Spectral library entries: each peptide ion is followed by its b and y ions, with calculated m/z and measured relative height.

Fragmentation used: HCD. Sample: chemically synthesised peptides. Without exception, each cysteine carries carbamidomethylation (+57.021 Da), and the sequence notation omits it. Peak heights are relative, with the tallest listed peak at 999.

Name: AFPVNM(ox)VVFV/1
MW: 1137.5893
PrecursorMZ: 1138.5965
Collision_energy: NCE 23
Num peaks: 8
529.277 39 b5+
610.327 55 y5+
676.312 185 b6+
724.370 97 y6+
775.381 564 b7+
874.449 983 b8+
920.491 999 y8+
1021.518 547 b9+

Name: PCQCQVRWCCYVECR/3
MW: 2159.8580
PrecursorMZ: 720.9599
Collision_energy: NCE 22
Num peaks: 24
175.119 47 y1+
258.091 614 b2+
335.150 352 y2+
386.149 171 b3+
464.192 55 y3+
465.208 122 b7++
546.180 69 b4+
558.247 51 b8++
563.261 86 y4+
638.263 80 b9++
674.238 86 b5+
694.786 320 y9++
726.324 70 y5+
744.321 175 y10++
773.307 98 b6+
799.810 75 b11++
808.350 145 y11++
849.344 70 b12++
886.355 83 y6+
888.365 484 y12++
913.865 227 b13++
952.395 999 y13++
1032.410 620 y14++
1046.385 60 y7+

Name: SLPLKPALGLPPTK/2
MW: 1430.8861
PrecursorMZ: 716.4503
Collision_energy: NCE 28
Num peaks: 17
147.113 47 y1+
201.123 57 b2+
298.176 95 b3+
345.213 33 y3+
411.260 39 b4+
442.266 377 y4+
511.324 92 y10++
612.372 35 y6+
616.392 999 y12++
672.934 15 y13++
725.456 14 y7+
796.493 16 y8+
893.545 646 y9+
990.635 85 b10+
1021.640 92 y10+
1134.724 39 y11+
1231.777 102 y12+